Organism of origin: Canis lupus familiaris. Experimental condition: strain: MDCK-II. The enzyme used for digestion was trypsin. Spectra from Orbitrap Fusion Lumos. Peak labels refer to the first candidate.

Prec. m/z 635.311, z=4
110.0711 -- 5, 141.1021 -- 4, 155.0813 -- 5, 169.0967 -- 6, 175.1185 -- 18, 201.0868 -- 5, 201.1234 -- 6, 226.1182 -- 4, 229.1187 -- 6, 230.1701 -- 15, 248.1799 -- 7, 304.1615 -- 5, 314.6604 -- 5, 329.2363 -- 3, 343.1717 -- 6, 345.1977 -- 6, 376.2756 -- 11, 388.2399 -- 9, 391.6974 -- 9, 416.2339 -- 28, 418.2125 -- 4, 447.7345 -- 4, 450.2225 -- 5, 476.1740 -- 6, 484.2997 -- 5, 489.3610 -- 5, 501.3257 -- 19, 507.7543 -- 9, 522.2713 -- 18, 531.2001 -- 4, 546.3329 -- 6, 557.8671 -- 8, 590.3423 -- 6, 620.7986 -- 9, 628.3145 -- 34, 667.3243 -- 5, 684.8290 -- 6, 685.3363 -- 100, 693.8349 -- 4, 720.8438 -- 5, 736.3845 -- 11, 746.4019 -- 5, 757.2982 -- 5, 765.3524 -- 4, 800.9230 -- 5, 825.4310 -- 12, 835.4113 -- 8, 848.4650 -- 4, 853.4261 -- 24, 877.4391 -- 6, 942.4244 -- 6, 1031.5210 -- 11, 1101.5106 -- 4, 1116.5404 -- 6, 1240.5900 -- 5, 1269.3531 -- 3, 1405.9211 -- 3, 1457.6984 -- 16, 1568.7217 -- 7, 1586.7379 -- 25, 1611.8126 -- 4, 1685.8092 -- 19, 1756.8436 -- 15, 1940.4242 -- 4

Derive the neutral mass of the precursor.
2537.215 Da, from (m/z − 1.00728) × 4.

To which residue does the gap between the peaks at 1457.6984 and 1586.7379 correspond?
They sit 129.0395 apart, and that matches glutamate (E) (residue mass 129.0426).

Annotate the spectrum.
175.1185	y1 +R
501.3257	y4 +GLR
447.7345	y7^2 +MFD
1031.5210	y8 +H
693.8349	y11^2 +EPE
1457.6984	y12 +A
1586.7379	y13 +E
1685.8092	y14 +V
1756.8436	y15 +A
345.1977	b1 +(+229.16)-D
416.2339	b2 +A
628.3145	b4 +PD
685.3363	b5 +G
853.4261	b7 +PA
484.2997	y4-17
746.4019	y6-17
877.4391	y7-17
507.7543	y8-17^2
1240.5900	y10-17
620.7986	y10-17^2
684.8290	y11-18^2
720.8438	y12-17^2
1568.7217	y13-18
667.3243	b5-18
835.4113	b7-18
388.2399	a2
825.4310	a7
141.1021	AP-28 internal
155.0813	GP internal
169.0967	AP internal
201.0868	EA internal
201.1234	VE-28 internal
226.1182	GPA internal
229.1187	VE internal
531.2001	HMFD internal
757.2982	PEHMFD internal
110.0711	imm(H)
230.1701	whole tag

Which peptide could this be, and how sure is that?
(+229.16)-DAPDGPAVEAEPEHMFDGLRR
Conf.: 99%

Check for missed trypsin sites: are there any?
Yes, 1; the enzyme did not cut after R20.

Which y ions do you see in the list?
y1, y4, y7, y8, y11, y12, y13, y14 and y15.

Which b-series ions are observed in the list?
b1, b2, b4, b5 and b7.